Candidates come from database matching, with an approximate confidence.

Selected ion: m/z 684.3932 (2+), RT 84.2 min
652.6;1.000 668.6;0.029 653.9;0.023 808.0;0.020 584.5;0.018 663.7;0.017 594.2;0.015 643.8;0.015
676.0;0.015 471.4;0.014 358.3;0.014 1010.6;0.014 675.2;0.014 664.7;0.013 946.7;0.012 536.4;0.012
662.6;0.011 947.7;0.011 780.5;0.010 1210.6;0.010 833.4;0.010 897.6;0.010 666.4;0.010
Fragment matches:
471.4,b2
584.5,b3
668.6,b4-NH3
Interpretation: (+229.16)-QILTM(+15.99)C(+57.02)K(+229.16) (prob. 90%)
Formula: C53[13C]8H108N12[15N]2O16S2; Theoretical neutral mass: 1366.7718 Da; Error: +0.0 ppm; Intensity explained: 5%; Bonds covered: 2 of 6; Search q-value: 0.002; Protein: Ankycorbin (RAI14, Q9P0K7); Location: 968-974; Species: Homo sapiens; Neutral mass: 1366.772 Da; Stretches of unproven order: Q1-I2, T4-K7

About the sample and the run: The sample originates from Homo sapiens. Digestion was done with trypsin. Recorded with CID fragmentation (instrument: Orbitrap Fusion). Fragments were measured at unit resolution, so match them within 0.5 m/z.